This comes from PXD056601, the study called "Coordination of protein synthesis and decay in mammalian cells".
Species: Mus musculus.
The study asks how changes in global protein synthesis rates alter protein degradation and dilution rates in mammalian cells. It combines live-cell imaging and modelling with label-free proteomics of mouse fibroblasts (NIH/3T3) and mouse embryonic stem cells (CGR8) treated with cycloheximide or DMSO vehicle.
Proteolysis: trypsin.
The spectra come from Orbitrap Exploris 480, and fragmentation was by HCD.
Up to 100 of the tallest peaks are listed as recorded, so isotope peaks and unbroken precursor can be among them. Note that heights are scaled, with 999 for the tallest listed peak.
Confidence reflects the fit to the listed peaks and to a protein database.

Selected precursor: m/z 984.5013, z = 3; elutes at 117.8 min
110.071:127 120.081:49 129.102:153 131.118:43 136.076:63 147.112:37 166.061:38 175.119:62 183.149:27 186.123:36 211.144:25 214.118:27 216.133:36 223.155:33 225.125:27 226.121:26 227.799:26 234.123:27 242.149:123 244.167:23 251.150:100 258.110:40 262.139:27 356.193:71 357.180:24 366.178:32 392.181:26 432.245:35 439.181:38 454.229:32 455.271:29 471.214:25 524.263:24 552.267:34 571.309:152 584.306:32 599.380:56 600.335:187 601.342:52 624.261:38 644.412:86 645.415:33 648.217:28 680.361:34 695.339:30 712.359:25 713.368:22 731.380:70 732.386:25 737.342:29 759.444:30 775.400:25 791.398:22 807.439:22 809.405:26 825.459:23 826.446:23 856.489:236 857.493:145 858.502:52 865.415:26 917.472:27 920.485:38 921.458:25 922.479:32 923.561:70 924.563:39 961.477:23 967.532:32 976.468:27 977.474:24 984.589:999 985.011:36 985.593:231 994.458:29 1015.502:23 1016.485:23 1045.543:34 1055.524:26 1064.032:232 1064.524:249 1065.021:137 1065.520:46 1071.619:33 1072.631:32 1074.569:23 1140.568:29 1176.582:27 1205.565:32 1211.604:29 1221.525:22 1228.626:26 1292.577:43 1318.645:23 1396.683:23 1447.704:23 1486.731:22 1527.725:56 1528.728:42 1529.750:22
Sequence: LQNVEQLPPDEIKELC(cam)QSVMPAGIDK (confidence 99%)
Chemical formula: C127H211N33O43S2; Monoisotopic mass: 2950.4780 Da; Mass error: +1.4 ppm; Intensity explained: 26%; Cleavages seen: 16 of 25; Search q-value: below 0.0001; Protein match: MKIAA0225 protein (Nup205, Q6ZQG1); Position in protein: 1900-1925; Taxon: Mus musculus; Neutral mass: 2950.482 Da; Residues the ladder does not order: L1-Q2, V4-E5, P9-K13, S18-V19, P21-A22, G23-I24
Annotated peaks:
129.102 y1-H2O
147.112 y1
225.125 b2-NH3
242.149 b2
262.139 y2
356.193 b3
357.180 y7-H2O++
432.245 y4
439.181 PPDE internal
454.229 PAGID internal
552.267 PPDEI internal
584.306 b5
600.335 y6
601.342 y6 iso1
680.361 PPDEIK internal
695.339 b6-NH3
712.359 b6
713.368 b6 iso1
731.380 y7
732.386 y7 iso1
807.439 b7-H2O
825.459 b7
917.472 y9
1015.502 y18++
1045.543 y10
1055.524 y19-NH3++
1064.032 y19++
1176.582 b20++
1205.565 y11
1318.645 y12
1447.704 y13